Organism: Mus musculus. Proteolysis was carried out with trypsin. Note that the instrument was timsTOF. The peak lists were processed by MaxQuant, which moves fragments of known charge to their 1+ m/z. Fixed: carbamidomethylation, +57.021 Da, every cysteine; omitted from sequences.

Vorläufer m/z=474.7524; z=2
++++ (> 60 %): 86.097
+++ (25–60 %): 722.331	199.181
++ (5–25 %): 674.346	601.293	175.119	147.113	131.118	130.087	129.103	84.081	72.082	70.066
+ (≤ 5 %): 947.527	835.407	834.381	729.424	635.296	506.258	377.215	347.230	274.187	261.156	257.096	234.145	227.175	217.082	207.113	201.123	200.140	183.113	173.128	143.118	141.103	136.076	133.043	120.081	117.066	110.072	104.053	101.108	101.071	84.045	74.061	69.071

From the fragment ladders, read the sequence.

At charge 2+, a precursor m/z of 474.7524 gives a neutral mass of 947.490 Da.

The y series is read from the C-terminus and starts from water plus a proton (19.018):
y1 175.119: +156.101 = R
y3 377.215: +202.096 = perhaps A + M, or T + T (order unknown)
y4 506.258: +129.043 = E
y5 635.296: +129.038 = E
y6 722.331: +87.035 = S
y7 835.407: +113.076 = L/I
From the final y ion to the full peptide (MH+): 113.09 = L/I

Sequence with mass gaps: LLSEE{202.096}R. Leu and Ile weigh the same, so both are written L.

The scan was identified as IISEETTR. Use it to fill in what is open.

- TT: calculated 202.095, observed 202.096
Whole peptide: calculated 947.492 Da, measured 947.490.

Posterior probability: 0.99
Explained peaks:
m/z 175.119: y1
m/z 377.215: y3
m/z 506.258: y4
m/z 635.296: y5
m/z 722.331: y6
m/z 835.407: y7
m/z 227.175: b2
m/z 199.181: a2
m/z 173.128: int IS-CO
m/z 183.113: int IS-H2O
m/z 201.123: int IS
m/z 217.082: int SE
m/z 74.061: immonium T
m/z 84.045: immonium E-H2O
m/z 86.097: immonium L/I